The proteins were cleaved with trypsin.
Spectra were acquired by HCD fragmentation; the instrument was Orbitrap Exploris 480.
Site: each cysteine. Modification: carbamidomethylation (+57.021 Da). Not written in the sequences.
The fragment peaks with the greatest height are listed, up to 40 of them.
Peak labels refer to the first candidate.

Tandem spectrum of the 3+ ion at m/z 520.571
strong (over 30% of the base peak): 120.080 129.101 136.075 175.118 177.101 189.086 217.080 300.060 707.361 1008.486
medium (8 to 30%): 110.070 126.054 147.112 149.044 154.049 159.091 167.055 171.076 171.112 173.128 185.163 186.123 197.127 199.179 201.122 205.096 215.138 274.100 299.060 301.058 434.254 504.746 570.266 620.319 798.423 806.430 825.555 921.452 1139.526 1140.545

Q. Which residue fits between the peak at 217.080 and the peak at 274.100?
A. The residue mass of glycine (G) is 57.021, which matches the gap of 57.020.

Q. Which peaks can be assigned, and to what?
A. 175.118 [y1], 434.254 [y3], 707.361 [y5], 806.430 [y6], 921.452 [y7], 1008.486 [y8], 504.746 [y8(2+)], 1139.526 [y9], 570.266 [y9(2+)], 217.080 [b2], 274.100 [b3], 189.086 [a2], 177.101 [int GF-CO], 205.096 [int GF], 120.080 [imm F], 159.091 [imm W]

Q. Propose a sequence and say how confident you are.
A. SEGFMSDVSWMKR
ID confidence: 99%

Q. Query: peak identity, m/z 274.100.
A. The ion b3 gives the peak at m/z 274.100; it corresponds to the first 3 residues (SEG), charge 1+.

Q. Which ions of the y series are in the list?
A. y1, y3, y5, y6, y7, y8 and y9.

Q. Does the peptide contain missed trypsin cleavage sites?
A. Yes: after K12 (1 in all).

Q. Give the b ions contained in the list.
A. b2 and b3.